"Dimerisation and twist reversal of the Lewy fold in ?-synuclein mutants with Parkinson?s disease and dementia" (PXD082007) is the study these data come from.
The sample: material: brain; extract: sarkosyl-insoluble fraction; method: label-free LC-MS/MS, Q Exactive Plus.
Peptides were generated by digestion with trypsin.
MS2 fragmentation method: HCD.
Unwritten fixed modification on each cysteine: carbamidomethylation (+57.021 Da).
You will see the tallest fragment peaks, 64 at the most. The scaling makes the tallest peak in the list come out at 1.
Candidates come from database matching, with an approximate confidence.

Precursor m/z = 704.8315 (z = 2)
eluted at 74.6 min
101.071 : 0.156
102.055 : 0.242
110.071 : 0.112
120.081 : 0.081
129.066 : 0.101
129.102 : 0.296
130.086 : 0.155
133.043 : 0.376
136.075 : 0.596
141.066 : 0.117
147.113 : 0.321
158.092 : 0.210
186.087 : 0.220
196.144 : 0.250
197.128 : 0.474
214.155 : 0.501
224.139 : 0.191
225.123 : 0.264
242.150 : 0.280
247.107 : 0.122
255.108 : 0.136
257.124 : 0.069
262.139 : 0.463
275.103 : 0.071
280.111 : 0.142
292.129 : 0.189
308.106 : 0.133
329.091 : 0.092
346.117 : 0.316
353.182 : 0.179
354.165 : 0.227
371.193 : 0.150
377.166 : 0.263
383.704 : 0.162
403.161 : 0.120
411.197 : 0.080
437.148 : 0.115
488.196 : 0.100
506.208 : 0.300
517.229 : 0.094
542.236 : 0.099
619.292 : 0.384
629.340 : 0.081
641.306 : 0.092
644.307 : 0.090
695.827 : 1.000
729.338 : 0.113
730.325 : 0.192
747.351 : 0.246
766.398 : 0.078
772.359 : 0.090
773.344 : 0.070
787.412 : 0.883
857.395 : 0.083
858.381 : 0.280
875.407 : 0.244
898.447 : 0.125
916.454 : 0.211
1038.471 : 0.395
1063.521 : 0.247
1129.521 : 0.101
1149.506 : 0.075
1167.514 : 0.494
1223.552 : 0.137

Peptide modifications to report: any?
Modifications to report: none.

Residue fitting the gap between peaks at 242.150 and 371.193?
They sit 129.043 apart, and that matches glutamate (E) (residue mass 129.043).

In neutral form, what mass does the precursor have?
The m/z less the proton mass (1.00728), all multiplied by 2, is 1407.648 Da.

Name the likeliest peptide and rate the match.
{"QLEYQQLEDDK": 0.99}

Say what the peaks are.
147.113 → y_1
262.139 → y_2
377.166 → y_3
506.208 → y_4
619.292 → y_5
747.351 → y_6
875.407 → y_7
1038.471 → y_8
1167.514 → y_9
242.150 → b_2
371.193 → b_3
129.102 → y_1-H2O
130.086 → y_1-NH3
488.196 → y_4-H2O
729.338 → y_6-H2O
730.325 → y_6-NH3
857.395 → y_7-H2O
858.381 → y_7-NH3
1149.506 → y_9-H2O
224.139 → b_2-H2O
225.123 → b_2-NH3
353.182 → b_3-H2O
354.165 → b_3-NH3
517.229 → b_4-NH3
644.307 → b_5-H2O
772.359 → b_6-H2O
773.344 → b_6-NH3
1129.521 → b_9-H2O
101.071 → a_1
214.155 → a_2
695.827 → parent-H2O++
257.124 → internal-QQ
292.129 → internal-YQ
102.055 → imm E
136.075 → imm Y

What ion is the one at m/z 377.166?
Peak m/z 377.166 -> y_3: the last 3 residues (DDK), charge 1+.

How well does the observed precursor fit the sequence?
We calculate m/z 704.8332, so the error is -2.4 ppm.